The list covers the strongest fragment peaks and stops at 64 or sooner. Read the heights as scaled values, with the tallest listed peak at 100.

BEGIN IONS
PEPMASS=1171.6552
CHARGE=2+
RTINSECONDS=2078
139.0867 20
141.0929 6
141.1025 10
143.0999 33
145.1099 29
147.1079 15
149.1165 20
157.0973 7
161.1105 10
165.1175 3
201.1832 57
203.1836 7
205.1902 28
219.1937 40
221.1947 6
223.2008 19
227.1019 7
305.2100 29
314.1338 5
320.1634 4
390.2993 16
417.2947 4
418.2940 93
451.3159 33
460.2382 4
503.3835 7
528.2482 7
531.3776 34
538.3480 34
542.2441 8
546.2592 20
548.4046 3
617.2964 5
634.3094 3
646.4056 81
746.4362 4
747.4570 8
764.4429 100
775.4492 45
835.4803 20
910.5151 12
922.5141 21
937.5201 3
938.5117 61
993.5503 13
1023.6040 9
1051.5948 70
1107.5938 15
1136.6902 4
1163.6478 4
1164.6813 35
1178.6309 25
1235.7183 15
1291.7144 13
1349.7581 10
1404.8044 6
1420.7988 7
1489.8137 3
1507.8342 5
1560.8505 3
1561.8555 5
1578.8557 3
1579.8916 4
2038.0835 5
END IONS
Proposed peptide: [+304.2054]-LLDEYLIANASAPESK[+304.2054], 99%
Precursor error: -1.4 ppm; Explained intensity: 69%; Bonds covered: 14 of 15; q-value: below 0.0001; Stretches of unproven order: P13-E14
Explained peaks: 227.1019 PE internal, 305.2100 tag ion, 314.1338 PES internal, 390.2993 a1, 418.2940 b1, 451.3159 y1, 503.3835 a2, 531.3776 b2, 538.3480 y2, 646.4056 b3, 746.4362 y4-H2O, 747.4570 a4, 764.4429 y4, 775.4492 b4, 835.4803 y5, 910.5151 a5, 922.5141 y6, 938.5117 b5, 993.5503 y7, 1023.6040 a6, 1051.5948 b6, 1107.5938 y8, 1136.6902 a7, 1164.6813 b7, 1178.6309 y9, 1235.7183 b8, 1291.7144 y10, 1349.7581 b9, 1404.8044 y11, 1420.7988 b10, 1489.8137 b11-H2O, 1507.8342 b11, 1560.8505 b12-H2O, 1561.8555 b12-H2O 13C, 1578.8557 b12

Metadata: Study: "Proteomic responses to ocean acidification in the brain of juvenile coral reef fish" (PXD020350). Biological source: Acanthochromis polyacanthus. Whole brain proteins from AllPrep flow-through, acetone precipitated, urea lysis, trypsin digestion, Sep-Pak desalting, iTRAQ 8-plex labelling of pooled samples, SCX fractionation into 15 fractions, nanoLC-MS/MS on Q Exactive HF, positive mode, top-10 HCD, three technical replicates. Sample conditions: material: whole brain; time: juvenile, 5 weeks old; extract: protein, tryptic peptides, SCX fractionated; mixed channels: control and elevated CO2 (short-term, long-term, inter-generational) for sensitive and tolerant parental phenotypes. Cleavage enzyme: trypsin. These spectra were measured on Q Exactive HF.